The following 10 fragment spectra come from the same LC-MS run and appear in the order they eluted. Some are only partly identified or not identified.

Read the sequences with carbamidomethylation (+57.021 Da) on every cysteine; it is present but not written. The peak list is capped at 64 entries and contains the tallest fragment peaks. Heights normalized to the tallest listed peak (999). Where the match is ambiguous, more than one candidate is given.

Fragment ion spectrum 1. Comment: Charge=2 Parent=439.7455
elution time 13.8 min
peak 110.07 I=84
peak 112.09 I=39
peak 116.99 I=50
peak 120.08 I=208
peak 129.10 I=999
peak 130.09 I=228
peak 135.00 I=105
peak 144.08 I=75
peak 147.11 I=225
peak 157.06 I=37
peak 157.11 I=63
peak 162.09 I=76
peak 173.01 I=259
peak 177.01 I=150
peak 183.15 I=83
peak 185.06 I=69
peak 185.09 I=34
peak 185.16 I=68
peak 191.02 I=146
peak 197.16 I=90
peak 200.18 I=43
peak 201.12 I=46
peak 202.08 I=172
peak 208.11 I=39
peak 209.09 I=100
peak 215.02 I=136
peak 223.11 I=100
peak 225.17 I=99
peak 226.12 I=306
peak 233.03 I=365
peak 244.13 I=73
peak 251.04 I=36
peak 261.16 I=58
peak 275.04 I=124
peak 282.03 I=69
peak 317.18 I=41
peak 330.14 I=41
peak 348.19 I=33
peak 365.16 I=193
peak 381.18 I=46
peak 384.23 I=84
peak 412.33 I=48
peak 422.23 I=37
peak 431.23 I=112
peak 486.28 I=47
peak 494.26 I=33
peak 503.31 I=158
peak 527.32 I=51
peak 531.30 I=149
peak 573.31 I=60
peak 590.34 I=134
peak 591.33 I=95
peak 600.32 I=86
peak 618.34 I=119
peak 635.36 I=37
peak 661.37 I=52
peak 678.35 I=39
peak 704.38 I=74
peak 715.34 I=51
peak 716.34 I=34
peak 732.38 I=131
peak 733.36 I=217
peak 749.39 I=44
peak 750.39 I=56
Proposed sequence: no confident match

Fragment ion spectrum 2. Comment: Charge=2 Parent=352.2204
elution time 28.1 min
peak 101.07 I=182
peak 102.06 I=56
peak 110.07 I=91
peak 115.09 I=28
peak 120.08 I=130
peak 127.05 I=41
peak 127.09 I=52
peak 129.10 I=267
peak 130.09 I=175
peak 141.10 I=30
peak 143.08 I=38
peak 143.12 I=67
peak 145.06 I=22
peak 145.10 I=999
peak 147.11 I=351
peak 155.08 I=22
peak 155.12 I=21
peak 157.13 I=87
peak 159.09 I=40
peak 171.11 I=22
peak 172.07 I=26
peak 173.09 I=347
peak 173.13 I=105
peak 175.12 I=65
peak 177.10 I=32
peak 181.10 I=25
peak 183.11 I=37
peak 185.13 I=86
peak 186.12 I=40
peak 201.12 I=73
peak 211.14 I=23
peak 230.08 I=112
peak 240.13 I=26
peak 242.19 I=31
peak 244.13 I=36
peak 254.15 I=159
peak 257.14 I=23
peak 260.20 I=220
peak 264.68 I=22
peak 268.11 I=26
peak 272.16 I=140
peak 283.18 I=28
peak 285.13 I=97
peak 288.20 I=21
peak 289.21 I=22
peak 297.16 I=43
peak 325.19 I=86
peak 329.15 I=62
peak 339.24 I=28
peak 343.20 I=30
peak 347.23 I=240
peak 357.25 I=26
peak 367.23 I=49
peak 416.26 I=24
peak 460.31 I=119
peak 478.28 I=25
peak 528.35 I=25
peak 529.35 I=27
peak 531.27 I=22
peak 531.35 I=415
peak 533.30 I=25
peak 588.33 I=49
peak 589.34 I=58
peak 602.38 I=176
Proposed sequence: TAALISK (55%); TAALSIK (15%)
Peak annotations for the leading candidate: 145.10 (a2), 531.35 (y5), 147.11 (y1), 173.09 (b2), 129.10 (y1-H2O), 347.23 (y3), 602.38 (y6), 130.09 (y1-NH3), 460.31 (y4), 173.13 (internal IS-CO), 157.13 (internal AL-CO), 185.13 (internal AL), 201.12 (internal IS), 143.08 (internal AA), 183.11 (internal IS-H2O), 244.13 (b3), 115.09 (internal AA-CO), 155.08 (b2-H2O)

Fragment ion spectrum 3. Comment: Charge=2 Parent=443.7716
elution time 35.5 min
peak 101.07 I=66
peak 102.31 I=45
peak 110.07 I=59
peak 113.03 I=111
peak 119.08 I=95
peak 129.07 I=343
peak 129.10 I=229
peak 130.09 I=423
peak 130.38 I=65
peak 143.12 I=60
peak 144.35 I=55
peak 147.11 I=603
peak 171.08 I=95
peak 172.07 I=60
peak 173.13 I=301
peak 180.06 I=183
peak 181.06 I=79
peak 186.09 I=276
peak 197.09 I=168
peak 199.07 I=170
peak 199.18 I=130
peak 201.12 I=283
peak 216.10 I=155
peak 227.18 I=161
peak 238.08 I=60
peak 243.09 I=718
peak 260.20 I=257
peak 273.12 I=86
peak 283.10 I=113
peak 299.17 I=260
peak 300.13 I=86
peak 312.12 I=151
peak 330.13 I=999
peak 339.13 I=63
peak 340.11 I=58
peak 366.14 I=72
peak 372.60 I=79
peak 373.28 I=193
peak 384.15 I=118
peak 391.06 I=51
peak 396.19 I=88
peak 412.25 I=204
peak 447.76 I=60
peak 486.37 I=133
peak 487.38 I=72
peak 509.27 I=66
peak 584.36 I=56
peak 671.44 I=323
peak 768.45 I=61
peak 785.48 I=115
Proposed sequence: TNGQILIK (98%)
Error: +0.3 ppm | Cleavages seen: 7 of 7 | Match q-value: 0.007
Peak annotations: 147.11 (y1), 130.09 (y1-NH3), 671.44 (y6), 299.17 (internal GQI), 260.20 (y2), 129.10 (y1-H2O), 412.25 (internal GQIL), 373.28 (y3), 199.07 (b2-NH3), 216.10 (b2), 486.37 (y4), 384.15 (b4-NH3), 785.48 (y7), 273.12 (b3), 300.13 (internal NGQ), 101.07 (imm(Q)), 768.45 (y7-NH3)

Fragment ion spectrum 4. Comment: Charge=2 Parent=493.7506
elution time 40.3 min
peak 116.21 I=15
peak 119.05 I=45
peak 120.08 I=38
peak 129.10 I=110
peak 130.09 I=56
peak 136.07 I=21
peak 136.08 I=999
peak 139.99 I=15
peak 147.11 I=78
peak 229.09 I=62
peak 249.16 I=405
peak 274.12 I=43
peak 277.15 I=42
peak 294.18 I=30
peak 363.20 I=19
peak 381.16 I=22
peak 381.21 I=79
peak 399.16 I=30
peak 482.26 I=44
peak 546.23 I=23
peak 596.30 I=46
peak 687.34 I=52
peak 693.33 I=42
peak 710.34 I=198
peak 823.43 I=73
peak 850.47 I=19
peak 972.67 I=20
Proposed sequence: no confident match

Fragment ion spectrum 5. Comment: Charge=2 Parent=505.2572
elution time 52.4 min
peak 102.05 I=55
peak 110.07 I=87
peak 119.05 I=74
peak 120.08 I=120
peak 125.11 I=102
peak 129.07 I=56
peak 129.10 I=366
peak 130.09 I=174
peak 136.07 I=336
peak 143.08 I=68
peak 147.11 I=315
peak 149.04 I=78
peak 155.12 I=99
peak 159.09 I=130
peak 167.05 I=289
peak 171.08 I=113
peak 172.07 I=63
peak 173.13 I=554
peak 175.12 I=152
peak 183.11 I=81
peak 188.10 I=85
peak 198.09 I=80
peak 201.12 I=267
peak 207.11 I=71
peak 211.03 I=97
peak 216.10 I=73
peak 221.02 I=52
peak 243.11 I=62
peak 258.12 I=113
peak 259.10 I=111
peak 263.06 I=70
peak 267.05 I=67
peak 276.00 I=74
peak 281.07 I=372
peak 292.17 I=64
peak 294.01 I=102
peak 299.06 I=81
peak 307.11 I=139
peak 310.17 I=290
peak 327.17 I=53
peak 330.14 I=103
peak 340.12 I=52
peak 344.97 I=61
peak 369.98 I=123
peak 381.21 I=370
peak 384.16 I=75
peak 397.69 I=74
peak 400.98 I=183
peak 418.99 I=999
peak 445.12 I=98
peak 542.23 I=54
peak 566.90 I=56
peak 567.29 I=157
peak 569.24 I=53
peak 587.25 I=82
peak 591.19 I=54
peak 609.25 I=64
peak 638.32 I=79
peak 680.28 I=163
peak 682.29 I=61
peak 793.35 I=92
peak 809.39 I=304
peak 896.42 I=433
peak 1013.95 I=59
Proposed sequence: LSGNAWAYK (99%)
Error: -3.0 ppm | Cleavages seen: 7 of 8 | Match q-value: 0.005
Peak annotations: 173.13 (a2), 896.42 (y8), 381.21 (y3), 129.10 (y1-H2O), 136.07 (imm(Y)), 147.11 (y1), 809.39 (y7), 310.17 (y2), 201.12 (b2), 130.09 (y1-NH3), 567.29 (y4), 159.09 (imm(W)), 259.10 (internal SGN), 330.14 (internal SGNA), 183.11 (b2-H2O), 638.32 (y5), 292.17 (y2-H2O), 243.11 (internal GNA)

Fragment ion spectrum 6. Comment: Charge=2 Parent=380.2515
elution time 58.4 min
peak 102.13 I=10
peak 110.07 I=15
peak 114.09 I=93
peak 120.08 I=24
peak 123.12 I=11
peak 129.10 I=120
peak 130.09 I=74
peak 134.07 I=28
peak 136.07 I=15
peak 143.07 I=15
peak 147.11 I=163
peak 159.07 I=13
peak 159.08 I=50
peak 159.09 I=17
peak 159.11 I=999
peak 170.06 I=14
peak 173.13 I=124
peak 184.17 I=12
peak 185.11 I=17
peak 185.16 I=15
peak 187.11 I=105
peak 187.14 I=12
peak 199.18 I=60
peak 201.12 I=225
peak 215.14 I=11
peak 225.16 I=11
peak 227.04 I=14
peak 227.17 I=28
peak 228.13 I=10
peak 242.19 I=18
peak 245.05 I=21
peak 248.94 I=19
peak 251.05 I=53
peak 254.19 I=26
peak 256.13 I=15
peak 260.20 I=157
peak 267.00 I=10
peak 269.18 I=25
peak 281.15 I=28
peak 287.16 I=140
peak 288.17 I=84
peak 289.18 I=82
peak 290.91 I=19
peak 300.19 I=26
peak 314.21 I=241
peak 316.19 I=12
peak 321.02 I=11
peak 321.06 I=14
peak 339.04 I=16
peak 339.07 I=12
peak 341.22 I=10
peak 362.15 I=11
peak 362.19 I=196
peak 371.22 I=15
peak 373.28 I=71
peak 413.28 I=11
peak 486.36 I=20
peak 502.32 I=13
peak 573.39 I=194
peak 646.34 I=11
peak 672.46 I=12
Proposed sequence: SVSILIK (90%)
Error: -2.3 ppm | Cleavages seen: 6 of 6 | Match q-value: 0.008
Peak annotations: 159.11 (a2), 314.21 (internal SIL), 201.12 (internal SI), 573.39 (y5), 147.11 (y1), 260.20 (y2), 173.13 (internal SI-CO), 129.10 (y1-H2O), 187.11 (b2), 130.09 (y1-NH3), 373.28 (y3), 199.18 (internal IL-CO), 227.17 (internal IL), 486.36 (y4), 242.19 (y2-H2O), 256.13 (b3-H2O), 672.46 (y6), 413.28 (internal VSIL)

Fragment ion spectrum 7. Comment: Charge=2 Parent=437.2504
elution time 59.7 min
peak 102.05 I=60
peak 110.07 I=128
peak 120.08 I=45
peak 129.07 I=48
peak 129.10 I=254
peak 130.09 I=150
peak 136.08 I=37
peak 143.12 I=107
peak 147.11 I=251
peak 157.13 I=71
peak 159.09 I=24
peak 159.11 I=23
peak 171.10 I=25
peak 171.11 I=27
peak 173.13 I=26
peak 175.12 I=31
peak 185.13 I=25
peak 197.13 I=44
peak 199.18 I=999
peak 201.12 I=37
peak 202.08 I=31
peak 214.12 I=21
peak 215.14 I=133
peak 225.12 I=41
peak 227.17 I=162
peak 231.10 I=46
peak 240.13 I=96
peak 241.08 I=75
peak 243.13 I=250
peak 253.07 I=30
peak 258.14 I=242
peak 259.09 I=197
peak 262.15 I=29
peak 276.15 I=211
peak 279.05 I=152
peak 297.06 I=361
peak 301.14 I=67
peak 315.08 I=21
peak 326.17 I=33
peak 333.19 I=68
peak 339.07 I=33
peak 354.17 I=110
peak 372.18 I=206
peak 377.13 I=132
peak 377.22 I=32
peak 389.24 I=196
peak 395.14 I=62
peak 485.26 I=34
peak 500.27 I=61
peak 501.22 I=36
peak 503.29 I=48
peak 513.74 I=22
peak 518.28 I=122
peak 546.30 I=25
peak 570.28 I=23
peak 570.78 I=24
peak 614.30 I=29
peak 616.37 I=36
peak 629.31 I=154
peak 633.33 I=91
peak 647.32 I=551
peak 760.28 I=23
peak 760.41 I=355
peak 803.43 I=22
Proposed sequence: LLEELEK (50%); IIEEIEK (50%)
Peak annotations for the leading candidate: 199.18 (a2), 647.32 (y5), 760.41 (y6), 129.10 (y1-H2O), 147.11 (y1), 243.13 (internal LE), 258.14 (y2-H2O), 276.15 (y2), 372.18 (internal LEE), 259.09 (internal EE), 389.24 (y3), 227.17 (b2), 629.31 (y5-H2O), 130.09 (y1-NH3), 215.14 (internal LE-CO), 518.28 (y4), 354.17 (internal LEE-H2O), 241.08 (internal EE-H2O), 500.27 (y4-H2O), 102.05 (imm(E)), 231.10 (internal EE-CO), 225.12 (internal LE-H2O), 501.22 (internal EELE), 485.26 (b4)

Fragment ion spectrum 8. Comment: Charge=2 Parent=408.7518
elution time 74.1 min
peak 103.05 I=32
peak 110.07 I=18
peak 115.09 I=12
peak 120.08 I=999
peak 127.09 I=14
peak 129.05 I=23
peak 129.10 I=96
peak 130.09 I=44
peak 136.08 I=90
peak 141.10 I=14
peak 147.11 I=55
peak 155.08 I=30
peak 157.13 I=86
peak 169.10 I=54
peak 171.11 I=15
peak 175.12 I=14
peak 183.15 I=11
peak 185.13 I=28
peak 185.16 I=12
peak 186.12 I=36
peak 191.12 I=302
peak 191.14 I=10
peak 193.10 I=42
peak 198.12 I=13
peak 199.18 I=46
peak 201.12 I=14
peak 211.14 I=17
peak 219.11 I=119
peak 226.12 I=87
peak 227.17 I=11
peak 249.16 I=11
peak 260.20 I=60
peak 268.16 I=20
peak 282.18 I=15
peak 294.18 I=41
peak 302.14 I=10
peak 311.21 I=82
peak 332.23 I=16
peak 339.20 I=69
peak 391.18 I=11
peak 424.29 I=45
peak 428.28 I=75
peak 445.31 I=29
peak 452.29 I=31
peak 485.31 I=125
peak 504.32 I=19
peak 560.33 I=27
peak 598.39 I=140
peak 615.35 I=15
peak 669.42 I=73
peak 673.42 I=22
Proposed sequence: FALGPALK (95%)
Error: -1.8 ppm | Cleavages seen: 6 of 7 | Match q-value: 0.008
Peak annotations: 120.08 (imm(F)), 191.12 (a2), 598.39 (y6), 485.31 (y5), 219.11 (b2), 129.10 (y1-H2O), 226.12 (internal GPA), 157.13 (internal AL-CO), 428.28 (y4), 669.42 (y7), 339.20 (internal ALGP), 260.20 (y2), 147.11 (y1), 169.10 (internal PA), 130.09 (y1-NH3), 155.08 (internal GP), 185.13 (internal AL), 268.16 (internal LGP), 171.11 (internal LG), 282.18 (internal PAL), 141.10 (internal PA-CO), 127.09 (internal GP-CO)

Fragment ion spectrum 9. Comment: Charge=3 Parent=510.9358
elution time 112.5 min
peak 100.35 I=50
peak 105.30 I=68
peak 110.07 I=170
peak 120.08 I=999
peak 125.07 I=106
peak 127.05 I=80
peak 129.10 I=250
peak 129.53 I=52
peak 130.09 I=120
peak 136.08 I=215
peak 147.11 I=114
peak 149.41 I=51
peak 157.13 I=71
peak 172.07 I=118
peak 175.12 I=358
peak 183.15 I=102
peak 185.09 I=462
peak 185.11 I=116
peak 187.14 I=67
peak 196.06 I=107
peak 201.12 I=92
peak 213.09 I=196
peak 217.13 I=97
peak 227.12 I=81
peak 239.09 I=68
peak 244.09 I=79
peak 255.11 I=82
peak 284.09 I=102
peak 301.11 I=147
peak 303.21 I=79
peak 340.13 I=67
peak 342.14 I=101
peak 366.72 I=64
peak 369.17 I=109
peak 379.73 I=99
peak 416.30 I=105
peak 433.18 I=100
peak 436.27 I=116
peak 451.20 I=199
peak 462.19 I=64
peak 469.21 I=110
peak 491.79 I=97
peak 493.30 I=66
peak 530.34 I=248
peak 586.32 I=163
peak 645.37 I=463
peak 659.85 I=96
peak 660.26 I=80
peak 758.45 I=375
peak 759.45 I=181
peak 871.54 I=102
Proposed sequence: unknown

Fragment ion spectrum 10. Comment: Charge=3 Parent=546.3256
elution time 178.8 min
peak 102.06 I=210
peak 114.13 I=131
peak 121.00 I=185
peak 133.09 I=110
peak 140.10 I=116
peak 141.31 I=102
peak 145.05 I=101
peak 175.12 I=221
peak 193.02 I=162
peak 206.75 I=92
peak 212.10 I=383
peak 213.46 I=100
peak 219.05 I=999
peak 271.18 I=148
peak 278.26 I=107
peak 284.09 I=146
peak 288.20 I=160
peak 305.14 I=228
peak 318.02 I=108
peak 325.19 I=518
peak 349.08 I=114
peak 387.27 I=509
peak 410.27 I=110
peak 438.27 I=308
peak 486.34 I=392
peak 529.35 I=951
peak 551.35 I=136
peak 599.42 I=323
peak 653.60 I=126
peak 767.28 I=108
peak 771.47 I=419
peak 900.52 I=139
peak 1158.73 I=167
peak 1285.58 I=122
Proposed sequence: unassigned

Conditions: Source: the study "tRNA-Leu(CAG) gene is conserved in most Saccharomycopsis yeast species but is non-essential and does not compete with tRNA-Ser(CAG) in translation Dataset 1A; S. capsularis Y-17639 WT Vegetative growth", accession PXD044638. Sample: Saccharomycopsis capsularis. Sample details: strain: NRRL Y-17639; genotype: wild type; material: cells; medium: YPD agar; time: vegetative growth, 3 days. Enzyme used for proteolysis: trypsin. Recorded with HCD fragmentation (instrument: Q Exactive).